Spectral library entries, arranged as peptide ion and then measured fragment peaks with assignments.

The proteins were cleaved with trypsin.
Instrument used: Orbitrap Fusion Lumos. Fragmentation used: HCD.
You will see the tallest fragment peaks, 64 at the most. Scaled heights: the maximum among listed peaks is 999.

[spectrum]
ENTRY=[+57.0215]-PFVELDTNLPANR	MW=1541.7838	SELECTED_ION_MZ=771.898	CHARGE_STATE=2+
# MZ	Abund	label
130.086	30
130.127	26
131.145	22
136.075	69
137.150	28
147.113	69
147.370	32
149.633	28
154.030	27
173.091	34
175.118	52	y1
178.257	90
178.266	999
183.149	41
187.144	40
191.623	31
199.180	55
203.117	74
213.086	39
213.101	33
215.138	47
222.120	33
251.121	78
274.154	154	a2
278.152	47
279.116	43
299.226	36
302.150	177	b2
303.049	37
340.187	46
354.591	34
373.281	37
380.144	70
381.148	85
401.217	73	b3
457.249	142	y4
486.292	154
494.229	63
522.436	38
530.259	115	b4
555.300	71
608.895	40
624.300	40
642.753	36
647.855	38
650.958	36
660.804	37
706.322	39
716.425	45
717.576	45
734.691	40
758.301	44
785.423	96	y7
847.002	42
900.453	129	y8
1013.534	123	y9
1086.536	44	b9
1092.519	64
1142.578	200	y10
1193.582	48
1241.646	183	y11
1264.615	100
1299.683	46
1388.714	74	y12
Chance of being right: 0.85